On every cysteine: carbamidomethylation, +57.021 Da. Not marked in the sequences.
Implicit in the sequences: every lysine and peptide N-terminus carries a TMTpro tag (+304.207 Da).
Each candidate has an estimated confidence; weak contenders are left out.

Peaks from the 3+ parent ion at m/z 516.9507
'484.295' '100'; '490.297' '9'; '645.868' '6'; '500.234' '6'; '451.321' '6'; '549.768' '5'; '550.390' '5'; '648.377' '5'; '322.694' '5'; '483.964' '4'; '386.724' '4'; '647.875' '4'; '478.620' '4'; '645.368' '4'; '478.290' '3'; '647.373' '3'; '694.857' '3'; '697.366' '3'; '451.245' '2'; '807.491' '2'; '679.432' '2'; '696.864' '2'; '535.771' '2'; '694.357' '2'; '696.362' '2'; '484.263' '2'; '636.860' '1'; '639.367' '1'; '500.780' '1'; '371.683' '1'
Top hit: RNS[Phospho]QEVK
Estimated confidence: 0.99
PTMs: phosphorylation on S3; Elemental formula: C50[13C]14H112N15[15N]4O22P; Calculated monoisotopic mass: 1547.8318 Da; Precursor mass error: -1.0 ppm; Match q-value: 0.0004; Source protein: Apolipoprotein B receptor (Apobr, Q8VBT6); Observed mass: 1547.830 Da
Peak labels:
* 451.32 = y1
* 550.39 = y2
* 679.43 = y3
* 807.49 = y4
* 371.68 = b3^2
* 500.23 = b5^2
* 549.77 = b6^2
* 535.77 = y6-H2O^2
* 322.69 = b3-H3PO4^2
* 386.72 = b4-H3PO4^2
* 451.25 = b5-H3PO4^2
* 500.78 = b6-H3PO4^2
* 484.30 = precursor-H3PO4^3

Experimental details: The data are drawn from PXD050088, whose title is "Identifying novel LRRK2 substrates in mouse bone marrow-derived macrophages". Source species: Mus musculus. Recorded for this sample: material: bone marrow-derived macrophages. Enzyme used for proteolysis: trypsin. MS instrument: Orbitrap Eclipse | fragmentation: CID.